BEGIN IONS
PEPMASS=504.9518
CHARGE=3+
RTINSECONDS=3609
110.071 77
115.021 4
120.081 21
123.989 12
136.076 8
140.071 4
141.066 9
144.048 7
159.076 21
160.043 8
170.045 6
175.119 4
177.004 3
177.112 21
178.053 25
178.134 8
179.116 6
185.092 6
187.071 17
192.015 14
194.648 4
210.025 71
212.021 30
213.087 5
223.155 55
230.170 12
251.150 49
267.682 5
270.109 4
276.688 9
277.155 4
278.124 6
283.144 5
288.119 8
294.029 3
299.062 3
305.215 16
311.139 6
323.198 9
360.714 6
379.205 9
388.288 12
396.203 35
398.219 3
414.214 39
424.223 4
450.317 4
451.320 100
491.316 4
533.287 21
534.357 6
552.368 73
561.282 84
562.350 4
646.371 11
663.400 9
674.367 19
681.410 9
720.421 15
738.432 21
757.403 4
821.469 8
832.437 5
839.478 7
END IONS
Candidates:
1. HIYFITGETK(+304.21), probability 99%
Mods: a TMTpro tag on K10
Elemental formula: C65[13C]7H110N14[15N]2O19
Precursor mass error: +1.8 ppm
Matched intensity: 73%
Protein match: Heat shock protein HSP 90-alpha (Hsp90aa1, P07901)
Location: 491-500
Organism: Mus musculus
Precursor neutral mass: 1511.834 Da
Residues the ladder does not order: H1-I2
Fragment annotation: 451.320 y(1); 552.368 y(2); 276.688 y(2)^2; 681.410 y(3); 738.432 y(4); 839.478 y(5); 251.150 b(2); 414.214 b(3); 561.282 b(4); 674.367 b(5); 832.437 b(7); 534.357 y(2)-H2O; 267.682 y(2)-H2O^2; 663.400 y(3)-H2O; 720.421 y(4)-H2O; 360.714 y(4)-H2O^2; 821.469 y(5)-H2O; 396.203 b(3)-H2O; 757.403 b(6)-H2O; 379.205 b(6)-H2O^2; 223.155 a(2); 533.287 a(4); 646.371 a(5); 141.066 internal TG-H2O; 159.076 internal TG; 187.071 internal GE; 270.109 internal TGE-H2O; 277.155 internal IY; 283.144 internal YF-CO; 288.119 internal TGE; 311.139 internal YF; 424.223 internal IYF; 110.071 H immonium; 120.081 F immonium; 136.076 Y immonium; 305.215 intact tag

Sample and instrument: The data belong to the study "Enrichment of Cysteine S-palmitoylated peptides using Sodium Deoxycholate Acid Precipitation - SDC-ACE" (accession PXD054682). Organisms in this study: Acyrthosiphon pisum and Mus musculus. Sample conditions: material: tissue membrane protein fraction (pooled TMT mix of six tissues); tmt channels: kidney, heart, brain, liver, brown adipose tissue, white adipose tissue (2 replicates each), tissue mixture; extract: SDC-ACE enriched de-palmitoylated peptides; method: TMTpro labelling, high pH RP fractionation, Orbitrap Exploris 480, HCD; fraction: high pH fraction 05. The protein sample was treated with trypsin for digestion. MS/MS fragmentation: HCD.